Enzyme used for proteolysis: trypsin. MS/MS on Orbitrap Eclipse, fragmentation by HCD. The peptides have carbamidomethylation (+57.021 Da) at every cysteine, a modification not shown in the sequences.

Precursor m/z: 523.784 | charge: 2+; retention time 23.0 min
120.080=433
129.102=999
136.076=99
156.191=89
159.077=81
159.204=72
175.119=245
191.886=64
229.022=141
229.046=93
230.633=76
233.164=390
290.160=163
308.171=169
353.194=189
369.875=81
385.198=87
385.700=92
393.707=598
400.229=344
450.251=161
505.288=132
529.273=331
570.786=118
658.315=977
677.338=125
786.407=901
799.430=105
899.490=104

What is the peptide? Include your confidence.
FLKEEPQR, 99%

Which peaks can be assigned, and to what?
y(1) 175.119, y(3) 400.229, y(4) 529.273, y(5) 658.315, y(6) 786.407, y(6)^2 393.707, y(7) 899.490, y(7)^2 450.251, y(6)-NH3^2 385.198, a(2) 233.164, imm(F) 120.080

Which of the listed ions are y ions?
y1, y3, y4, y5, y6 and y7.

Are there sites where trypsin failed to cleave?
The chain stayed uncut after K3, which makes 1.

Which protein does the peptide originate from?
SRC kinase signaling inhibitor 1 (SRCIN1, Q9C0H9), residues 800 to 807.